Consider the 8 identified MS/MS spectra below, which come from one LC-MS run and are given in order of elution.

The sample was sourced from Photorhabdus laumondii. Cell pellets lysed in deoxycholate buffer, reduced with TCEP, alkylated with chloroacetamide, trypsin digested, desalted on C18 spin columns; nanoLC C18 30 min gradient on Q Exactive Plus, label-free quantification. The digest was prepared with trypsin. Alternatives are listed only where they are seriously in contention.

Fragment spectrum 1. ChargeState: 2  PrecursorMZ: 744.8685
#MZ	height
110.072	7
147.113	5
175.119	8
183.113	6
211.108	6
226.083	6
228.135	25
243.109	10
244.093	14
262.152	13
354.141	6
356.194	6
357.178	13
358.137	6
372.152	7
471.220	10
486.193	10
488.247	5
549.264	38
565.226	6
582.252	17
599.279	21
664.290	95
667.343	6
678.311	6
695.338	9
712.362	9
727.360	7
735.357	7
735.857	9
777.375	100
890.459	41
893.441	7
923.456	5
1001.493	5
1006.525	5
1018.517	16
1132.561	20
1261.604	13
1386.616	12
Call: INENQIIDGTESR [very strong, 99%]
Theoretical neutral mass: 1487.7216 Da
Error: +0.6 ppm
Protein match: 2,3,4,5-tetrahydropyridine-2,6-dicarboxylate N-succinyltransferase (dapD, Q7N8Q0)
Order taken from the database: I1-N2, G9-E11
Explained peaks: y1 at 175.119 | y2 at 262.152 | y5 at 549.264 | y6 at 664.290 | y7 at 777.375 | y8 at 890.459 | y9 at 1018.517 | y10 at 1132.561 | y11 at 1261.604 | b2 at 228.135 | b3 at 357.178 | b4 at 471.220 | b5 at 599.279 | b6 at 712.362 | y9-NH3 at 1001.493 | b2-NH3 at 211.108 | b5-NH3 at 582.252 | b6-NH3 at 695.338 | b8-NH3 at 923.456 | p-H2O(2+) at 735.857 | internal NE-H2O at 226.083 | internal NQ at 243.109 | internal NE at 244.093 | internal ENQ-H2O at 354.141 | internal NQI at 356.194 | internal NEN at 358.137 | internal ENQ at 372.152 | internal NENQ at 486.193

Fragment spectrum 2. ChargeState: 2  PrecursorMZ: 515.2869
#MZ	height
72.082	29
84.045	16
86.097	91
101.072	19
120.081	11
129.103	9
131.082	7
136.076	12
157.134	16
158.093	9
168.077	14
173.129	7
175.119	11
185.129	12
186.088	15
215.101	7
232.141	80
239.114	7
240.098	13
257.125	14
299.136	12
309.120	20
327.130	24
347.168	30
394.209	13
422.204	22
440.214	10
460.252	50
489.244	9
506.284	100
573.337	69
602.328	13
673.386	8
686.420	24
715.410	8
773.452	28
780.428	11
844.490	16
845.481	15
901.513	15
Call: QGASLLIDGR [very strong, 99%]
Theoretical neutral mass: 1028.5615 Da
Error: -2.1 ppm
Protein match: methylmalonate-semialdehyde dehydrogenase (CoA acylating) (mmsA, A0A6L9JF16)
Order taken from the database: none
Explained peaks: y1 at 175.119 | y2 at 232.141 | y3 at 347.168 | y4 at 460.252 | y5 at 573.337 | y6 at 686.420 | y7 at 773.452 | y8 at 844.490 | y9 at 901.513 | b2 at 186.088 | b3 at 257.125 | b2-H2O at 168.077 | b3-H2O at 239.114 | b3-NH3 at 240.098 | b4-NH3 at 327.130 | b5-NH3 at 440.214 | b8-H2O at 780.428 | a1 at 101.072 | a2 at 158.093 | p-H2O(2+) at 506.284 | imm. Q-NH3 at 84.045 | imm. L/I at 86.097 | y8 isotope at 845.481

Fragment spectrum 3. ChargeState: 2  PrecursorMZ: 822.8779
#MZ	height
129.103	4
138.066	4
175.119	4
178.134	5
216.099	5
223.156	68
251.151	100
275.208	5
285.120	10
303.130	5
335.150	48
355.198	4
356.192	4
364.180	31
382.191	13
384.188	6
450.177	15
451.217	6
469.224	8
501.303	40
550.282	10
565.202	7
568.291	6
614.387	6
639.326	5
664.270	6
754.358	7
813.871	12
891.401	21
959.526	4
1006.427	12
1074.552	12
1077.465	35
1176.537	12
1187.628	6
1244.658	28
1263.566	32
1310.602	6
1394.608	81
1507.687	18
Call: HLMSVADNLVDDC(cam)R [very strong, 99%]
Theoretical neutral mass: 1643.7396 Da
Error: +1.0 ppm
Protein match: Ribosomal silencing factor RsfS (rsfS, A0A6L9JP67)
Order taken from the database: N8-L9
Explained peaks: y1 at 175.119 | y2 at 335.150 | y3 at 450.177 | y4 at 565.202 | y5 at 664.270 | y7 at 891.401 | y8 at 1006.427 | y9 at 1077.465 | y10 at 1176.537 | y11 at 1263.566 | y12 at 1394.608 | y13 at 1507.687 | b2 at 251.151 | b3 at 382.191 | b4 at 469.224 | b5 at 568.291 | b6 at 639.326 | b7 at 754.358 | b12 at 1310.602 | b3-H2O at 364.180 | b4-H2O at 451.217 | b5-H2O at 550.282 | a2 at 223.156 | p-H2O(2+) at 813.871
Further peaks fit a co-eluting peptide: SGASVGIDDMVIPEKK [z=2] - b3 at 216.099 | y2 at 275.208 | b4 at 303.130 | y4 at 501.303 | y5 at 614.387 | y8 at 959.526 | y9 at 1074.552 | y10 at 1187.628 | y11 at 1244.658

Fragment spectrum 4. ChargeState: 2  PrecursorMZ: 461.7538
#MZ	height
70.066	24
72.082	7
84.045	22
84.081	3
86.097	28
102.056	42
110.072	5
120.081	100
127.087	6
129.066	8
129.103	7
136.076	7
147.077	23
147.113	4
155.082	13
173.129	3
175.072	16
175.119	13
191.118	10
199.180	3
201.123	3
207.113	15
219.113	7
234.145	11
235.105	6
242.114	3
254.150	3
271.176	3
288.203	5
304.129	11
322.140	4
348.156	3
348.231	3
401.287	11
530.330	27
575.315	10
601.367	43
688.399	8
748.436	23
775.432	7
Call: SSFAEILR [very strong, 99%]
Theoretical neutral mass: 921.4920 Da
Error: +1.2 ppm
Protein match: Soluble pyridine nucleotide transhydrogenase (sthA, Q7MBG9)
Order taken from the database: none
Explained peaks: y1 at 175.119 | y2 at 288.203 | y3 at 401.287 | y4 at 530.330 | y5 at 601.367 | y6 at 748.436 | b2 at 175.072 | b3 at 322.140 | y2-NH3 at 271.176 | b3-H2O at 304.129 | a2 at 147.077 | internal FA-CO at 191.118 | internal SF-CO at 207.113 | internal FA at 219.113 | internal SF at 235.105 | internal FAE at 348.156 | imm. E-H2O at 84.045 | imm. L/I at 86.097 | imm. E at 102.056 | imm. F at 120.081

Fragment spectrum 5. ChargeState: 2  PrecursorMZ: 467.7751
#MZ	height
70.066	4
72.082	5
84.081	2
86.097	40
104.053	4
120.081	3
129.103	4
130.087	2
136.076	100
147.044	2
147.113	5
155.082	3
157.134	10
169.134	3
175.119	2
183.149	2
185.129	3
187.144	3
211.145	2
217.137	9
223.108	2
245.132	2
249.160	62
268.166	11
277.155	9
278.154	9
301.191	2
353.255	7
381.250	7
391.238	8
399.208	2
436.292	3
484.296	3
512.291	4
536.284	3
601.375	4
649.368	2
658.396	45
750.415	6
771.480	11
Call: YLGPLLMK [very strong, 99%]
Theoretical neutral mass: 933.5358 Da
Error: -0.1 ppm
Protein match: Purine nucleoside phosphoramidase (hinT, A0A6L9JI19)
Order taken from the database: P4-L5
Explained peaks: y1 at 147.113 | y2 at 278.154 | y3 at 391.238 | y5 at 601.375 | y5(2+) at 301.191 | y6 at 658.396 | y7 at 771.480 | b2 at 277.155 | y1-H2O at 129.103 | y1-NH3 at 130.087 | a2 at 249.160 | internal GP at 155.082 | internal PL-CO at 183.149 | internal PL at 211.145 | internal LM-CO at 217.137 | internal LM at 245.132 | internal LGP at 268.166 | internal LGPL at 381.250 | imm. P at 70.066 | imm. K-NH3 at 84.081 | imm. L/I at 86.097 | imm. M at 104.053 | imm. Y at 136.076

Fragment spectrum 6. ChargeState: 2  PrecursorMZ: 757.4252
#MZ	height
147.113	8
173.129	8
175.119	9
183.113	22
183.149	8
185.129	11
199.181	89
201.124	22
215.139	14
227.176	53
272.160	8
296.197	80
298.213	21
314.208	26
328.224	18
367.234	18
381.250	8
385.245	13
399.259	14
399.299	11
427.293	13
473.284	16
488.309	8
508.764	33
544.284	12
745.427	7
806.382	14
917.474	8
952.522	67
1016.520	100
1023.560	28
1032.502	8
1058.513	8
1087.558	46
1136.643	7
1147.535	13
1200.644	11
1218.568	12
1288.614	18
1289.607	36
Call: VTLIAPIAM(ox)DQGLR [very strong, 99%]
Theoretical neutral mass: 1512.8334 Da
Error: +1.6 ppm
Order taken from the database: V1-T2, P6-I7, A8-D10, Q11-L13
Explained peaks: y1 at 175.119 | y4 at 473.284 | y7 at 806.382 | y9 at 1016.520 | y9(2+) at 508.764 | y10 at 1087.558 | y10(2+) at 544.284 | y11 at 1200.644 | b2 at 201.124 | b3 at 314.208 | b4 at 427.293 | y9-CH4SO at 952.522 | y11-CH4SO at 1136.643 | b2-H2O at 183.113 | b3-H2O at 296.197 | b10-H2O at 1023.560 | a2 at 173.129 | a4 at 399.299 | internal IA at 185.129 | internal LI-CO at 199.181 | internal TL at 215.139 | internal LI at 227.176 | internal LIA at 298.213 | internal TLI at 328.224 | internal TLIA at 399.259

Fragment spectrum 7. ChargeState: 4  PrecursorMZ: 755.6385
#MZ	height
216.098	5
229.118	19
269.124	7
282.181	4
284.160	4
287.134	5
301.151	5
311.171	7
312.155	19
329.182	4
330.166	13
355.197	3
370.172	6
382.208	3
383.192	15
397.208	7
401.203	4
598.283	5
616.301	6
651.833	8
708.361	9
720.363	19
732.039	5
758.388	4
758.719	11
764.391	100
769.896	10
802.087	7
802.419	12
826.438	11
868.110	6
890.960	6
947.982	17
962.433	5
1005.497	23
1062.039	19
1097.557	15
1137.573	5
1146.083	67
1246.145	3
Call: DLTAQSIPALDNELVHALRPSGNEMTAR [very strong, 99%]
Theoretical neutral mass: 3018.5193 Da
Error: +1.9 ppm
Protein match: FMN-dependent NADH:quinone oxidoreductase (azoR, Q7N511)
Order taken from the database: D1-L2, E13-L14, A17-R19, P20-R28
Explained peaks: y9 at 962.433 | y12(2+) at 651.833 | y13(2+) at 720.363 | y14(2+) at 769.896 | y16(2+) at 890.960 | y17(2+) at 947.982 | y18(2+) at 1005.497 | y19(2+) at 1062.039 | y19(3+) at 708.361 | y20(2+) at 1097.557 | y20(3+) at 732.039 | y21(2+) at 1146.083 | y21(3+) at 764.391 | y22(3+) at 802.087 | y23(2+) at 1246.145 | b2 at 229.118 | b3 at 330.166 | b4 at 401.203 | b8 at 826.438 | y21-NH3(2+) at 1137.573 | b3-H2O at 312.155 | b4-H2O at 383.192 | b6-H2O at 598.283 | internal QS at 216.098 | internal AQS-H2O at 269.124 | internal IPA at 282.181 | internal AQS at 287.134 | internal TAQ at 301.151 | internal QSI-H2O at 311.171 | internal QSI at 329.182 | internal PALD at 397.208 | y22(3+) isotope at 802.419

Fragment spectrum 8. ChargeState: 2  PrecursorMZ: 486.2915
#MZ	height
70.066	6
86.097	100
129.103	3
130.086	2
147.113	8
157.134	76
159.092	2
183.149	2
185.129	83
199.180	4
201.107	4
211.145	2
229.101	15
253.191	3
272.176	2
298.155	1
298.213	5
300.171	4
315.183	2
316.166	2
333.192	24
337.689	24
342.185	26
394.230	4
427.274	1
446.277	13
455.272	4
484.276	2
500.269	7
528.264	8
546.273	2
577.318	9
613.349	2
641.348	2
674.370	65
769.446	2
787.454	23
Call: ALLPMLWK [very strong, 99%]
Theoretical neutral mass: 970.5674 Da
Error: +1.1 ppm
Protein match: Glutathionylspermidine synthase pre-ATP-grasp-like domain-containing protein (GPY51_09720, A0A6L9JIZ0)
Order taken from the database: A1-L2
Explained peaks: y1 at 147.113 | y2 at 333.192 | y3 at 446.277 | y4 at 577.318 | y5 at 674.370 | y5(2+) at 337.689 | y6 at 787.454 | y6(2+) at 394.230 | b2 at 185.129 | b3 at 298.213 | y1-H2O at 129.103 | y1-NH3 at 130.086 | y2-H2O at 315.183 | y2-NH3 at 316.166 | a2 at 157.134 | internal LP-CO at 183.149 | internal PM-CO at 201.107 | internal LP at 211.145 | internal PM at 229.101 | internal LW-CO at 272.176 | internal LW at 300.171 | internal LPM at 342.185 | internal LLPM at 455.272 | internal PMLW at 528.264 | imm. P at 70.066 | imm. L/I at 86.097 | imm. W at 159.092